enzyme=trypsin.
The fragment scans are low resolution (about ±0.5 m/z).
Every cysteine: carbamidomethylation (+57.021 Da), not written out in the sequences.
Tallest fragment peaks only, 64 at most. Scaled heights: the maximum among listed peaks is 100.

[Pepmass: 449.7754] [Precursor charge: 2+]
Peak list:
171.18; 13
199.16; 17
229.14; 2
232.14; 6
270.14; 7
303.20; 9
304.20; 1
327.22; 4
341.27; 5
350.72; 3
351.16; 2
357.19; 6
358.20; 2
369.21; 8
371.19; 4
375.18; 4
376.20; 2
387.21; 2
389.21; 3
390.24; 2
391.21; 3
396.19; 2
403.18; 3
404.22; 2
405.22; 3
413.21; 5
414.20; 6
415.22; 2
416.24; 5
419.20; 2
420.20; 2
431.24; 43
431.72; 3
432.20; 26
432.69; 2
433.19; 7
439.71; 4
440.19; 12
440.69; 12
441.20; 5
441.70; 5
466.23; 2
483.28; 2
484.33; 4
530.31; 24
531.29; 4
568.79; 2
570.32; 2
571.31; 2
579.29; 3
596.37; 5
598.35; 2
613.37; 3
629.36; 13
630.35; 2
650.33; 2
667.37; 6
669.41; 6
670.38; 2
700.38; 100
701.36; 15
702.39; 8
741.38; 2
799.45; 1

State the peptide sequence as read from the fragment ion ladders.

From precursor m/z 449.7754 and charge 2+, the neutral mass comes to 897.536 Da.

Stepping through the y ions from the C-terminus, beginning from water plus a proton (19.018):
y2 232.14: +213.12 = possibly G + R, or N + V
y3 303.20: +71.06 = A
y4 416.24: +113.04 = L/I
y5 530.31: +114.07 = N
y6 629.36: +99.05 = V
y7 700.38: +71.02 = A
Taking the last y ion from MH+ leaves 198.16 = possibly P + T, or V + V

b ladder as read from the N-terminus, with a proton (1.007) as the base:
b2 199.16: +198.15 = possibly P + T, or V + V
b3 270.14: +70.98 = A
b4 369.21: +99.07 = V
b5 483.28: +114.07 = N
b6 596.37: +113.09 = L/I
b7 667.37: +71.00 = A
Beyond the last b ion, up to the whole peptide (MH+, less water): 213.16 = possibly G + R, or N + V

Combined: [gap 198.15]AVNLA[gap 213.12]. These steps give only the mass of each gap. Each L may be isoleucine.

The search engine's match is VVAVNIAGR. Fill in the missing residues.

198.15 = VV (calculated 198.137)
213.12 = GR (calculated 213.123)
Calculated mass 897.540 Da; observed 897.536 Da.

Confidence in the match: confident
Explained peaks:
232.14,y2+
303.20,y3+
416.24,y4+
530.31,y5+
629.36,y6+
700.38,y7+
350.72,y7++
199.16,b2+
270.14,b3+
369.21,b4+
483.28,b5+
596.37,b6+
667.37,b7+
579.29,b6-NH3+
650.33,b7-NH3+
171.18,a2+
341.27,a4+
440.69,precursor-H2O++
531.29,y5+ isotope
630.35,y6+ isotope
701.36,y7+ isotope